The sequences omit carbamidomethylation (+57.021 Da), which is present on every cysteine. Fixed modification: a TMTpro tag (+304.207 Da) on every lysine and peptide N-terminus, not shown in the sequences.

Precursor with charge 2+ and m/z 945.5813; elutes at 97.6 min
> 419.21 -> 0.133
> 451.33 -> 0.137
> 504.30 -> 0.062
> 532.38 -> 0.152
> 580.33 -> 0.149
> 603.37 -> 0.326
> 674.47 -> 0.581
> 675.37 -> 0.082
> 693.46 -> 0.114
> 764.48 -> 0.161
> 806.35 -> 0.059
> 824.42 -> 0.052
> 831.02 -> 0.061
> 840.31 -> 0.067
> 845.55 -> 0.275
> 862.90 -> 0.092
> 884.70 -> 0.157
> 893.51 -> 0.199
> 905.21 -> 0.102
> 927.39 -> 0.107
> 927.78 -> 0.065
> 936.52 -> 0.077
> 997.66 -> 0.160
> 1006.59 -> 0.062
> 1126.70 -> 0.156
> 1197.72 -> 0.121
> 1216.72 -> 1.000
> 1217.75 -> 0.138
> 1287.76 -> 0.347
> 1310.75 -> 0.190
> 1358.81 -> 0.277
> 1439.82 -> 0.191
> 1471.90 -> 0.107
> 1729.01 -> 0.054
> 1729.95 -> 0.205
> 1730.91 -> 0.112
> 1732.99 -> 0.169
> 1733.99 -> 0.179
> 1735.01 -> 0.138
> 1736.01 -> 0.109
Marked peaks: 1216.72: y8; 674.47: b4; 1287.76: y9; 603.37: b3; 1358.81: y10; 893.51: y5; 1439.82: b11; 1310.75: b10; 764.48: y4; 997.66: b7; 1126.70: b8; 532.38: b2; 580.33: y2; 1217.75: y8 13C; 451.33: y1; 419.21: b1; 1197.72: b9; 693.46: y3; 1471.90: y11; 675.37: b4 13C; 936.52: precursor-H2O 2+; 504.30: a2; 1006.59: y6
Call: NIAAPLIEAIEK
Match probability: 0.99
Chemical formula: C74[13C]14H150N16[15N]4O24; Precursor mass error: -0.1 ppm; Share of listed intensity explained: 71%; Protein: ATP synthase gamma chain (atpG, A0A291QG19); Organism: Streptomyces formicae; Order taken from the database: P5-L6

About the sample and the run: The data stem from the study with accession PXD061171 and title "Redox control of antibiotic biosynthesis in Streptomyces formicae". Sample organism: Streptomyces formicae. The peptides result from digestion with trypsin. Instrument: Orbitrap Eclipse, CID. Low-resolution MS/MS; allow 0.5 m/z on fragment masses.